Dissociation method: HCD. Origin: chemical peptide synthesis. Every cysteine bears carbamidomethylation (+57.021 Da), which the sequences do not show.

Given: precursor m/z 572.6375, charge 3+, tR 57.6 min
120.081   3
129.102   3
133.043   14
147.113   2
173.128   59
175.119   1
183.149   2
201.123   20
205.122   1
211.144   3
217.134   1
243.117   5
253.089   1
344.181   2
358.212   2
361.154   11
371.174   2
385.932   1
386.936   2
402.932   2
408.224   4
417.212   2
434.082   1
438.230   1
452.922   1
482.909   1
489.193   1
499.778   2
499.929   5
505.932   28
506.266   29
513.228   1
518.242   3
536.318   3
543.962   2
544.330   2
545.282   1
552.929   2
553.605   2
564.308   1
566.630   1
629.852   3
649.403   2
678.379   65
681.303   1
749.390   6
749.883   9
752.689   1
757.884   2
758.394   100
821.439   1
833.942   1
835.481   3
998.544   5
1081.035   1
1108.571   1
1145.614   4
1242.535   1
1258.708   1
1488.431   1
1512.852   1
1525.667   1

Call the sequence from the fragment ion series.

With a charge of 3+, the precursor at m/z 572.6375 amounts to 1714.891 Da as a neutral molecule.

y ions in order from the C-terminus, measured from water plus a proton (19.018):
y1 147.113: +128.095 = K
y3 408.224: +261.111 = a mass that would fit F + N
y4 536.318: +128.094 = K
y5 649.403: +113.085 = L/I
y6 835.481: +186.078 = W
y7 998.544: +163.063 = Y
y8 1145.614: +147.070 = F
y9 1258.708: +113.094 = L/I
MH+ - last y ion: 457.19 = residues not identified by this step

b-ion ladder, read starting at the N-terminus, from a single proton (1.007):
b2 201.123: +200.116 = a mass that would fit L/I + S, or T + V
b3 361.154: +160.031 = C(+57.02)

From b 361.154, y 1258.708 and the neutral mass: 97.04 = P

Reading, N- to C-terminus: <200.116>CPLFYWLK<261.111>K (unresolved stretches are given as masses). Each L may be isoleucine.

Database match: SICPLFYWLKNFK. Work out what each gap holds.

The gap of 200.116 is SI, calculated 200.116.
The gap of 261.111 is NF, calculated 261.111.
Its calculated mass is 1714.891 Da, and the precursor gives 1714.891.

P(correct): 0.99
Marked peaks:
- y11++, 758.394
- y10++, 678.379
- a2, 173.128
- y11+++ M+1, 506.266
- y11+++, 505.932
- b2, 201.123
- C(cam) immonium, 133.043
- b3, 361.154
- y11-NH3++, 749.883
- y7, 998.544
- y3, 408.224
- y8, 1145.614
- y4, 536.318
- y9++, 629.852
- y6, 835.481
- internal-PL, 211.144
- internal-CPLF, 518.242
- F immonium, 120.081
- y1-H2O, 129.102
- y1, 147.113
- internal-ICP, 371.174
- internal-PLF, 358.212
- internal-PL-CO, 183.149
- y5, 649.403
- y7++, 499.778
- y9, 1258.708
- p-H2O+++, 566.630